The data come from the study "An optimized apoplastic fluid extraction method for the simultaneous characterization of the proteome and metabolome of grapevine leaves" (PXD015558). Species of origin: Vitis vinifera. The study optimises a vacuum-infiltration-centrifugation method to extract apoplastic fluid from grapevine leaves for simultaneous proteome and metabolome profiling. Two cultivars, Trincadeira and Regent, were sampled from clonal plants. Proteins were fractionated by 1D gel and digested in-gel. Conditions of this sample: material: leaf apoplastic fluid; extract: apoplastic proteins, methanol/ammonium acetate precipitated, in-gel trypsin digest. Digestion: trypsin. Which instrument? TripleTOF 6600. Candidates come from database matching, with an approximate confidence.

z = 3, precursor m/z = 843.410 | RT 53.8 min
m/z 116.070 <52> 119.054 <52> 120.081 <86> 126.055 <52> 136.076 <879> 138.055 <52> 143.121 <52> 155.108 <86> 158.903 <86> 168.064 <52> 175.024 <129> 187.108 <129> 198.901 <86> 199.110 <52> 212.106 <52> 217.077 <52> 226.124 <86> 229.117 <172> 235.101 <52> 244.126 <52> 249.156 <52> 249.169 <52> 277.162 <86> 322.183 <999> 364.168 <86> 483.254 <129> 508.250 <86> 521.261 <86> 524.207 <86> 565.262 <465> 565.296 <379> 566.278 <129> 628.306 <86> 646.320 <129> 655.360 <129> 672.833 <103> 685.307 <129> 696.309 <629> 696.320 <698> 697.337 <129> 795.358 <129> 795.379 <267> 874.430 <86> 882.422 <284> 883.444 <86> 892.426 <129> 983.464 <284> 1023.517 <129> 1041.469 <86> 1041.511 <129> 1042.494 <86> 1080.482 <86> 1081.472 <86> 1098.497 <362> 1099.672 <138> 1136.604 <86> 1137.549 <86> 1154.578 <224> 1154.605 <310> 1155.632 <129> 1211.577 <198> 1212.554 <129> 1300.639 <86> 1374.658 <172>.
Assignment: VGSISNNPTGGGIYLDTSVMGADFR (prob. 99%)
Calculated monoisotopic mass: 2527.2013 Da | Bond coverage: 12 of 24 | Protein match: L-ascorbate oxidase-like (Bp10_0, A0A438ETP0) | Taxon: Vitis vinifera | Precursor neutral mass: 2527.208 Da
Annotated peaks: 120.081 imm. F, 136.076 imm. Y, 187.108 internal SV, 199.110 internal PT, 212.106 internal NP, 217.077 internal DT, 226.124 b3-18, 229.117 internal LD, 244.126 b3, 322.183 y2, 483.254 internal PTGGGI, 508.250 y4, 565.262 y5, 696.309 y6, 795.379 y7, 882.422 y8, 983.464 y9, 1023.517 b12-18, 1041.511 b12, 1080.482 y10-18, 1081.472 y10-17, 1098.497 y10, 1136.604 b13-18, 1137.549 b13-17, 1154.578 b13, 1211.577 y11, 1300.639 b14-17, 1374.658 y12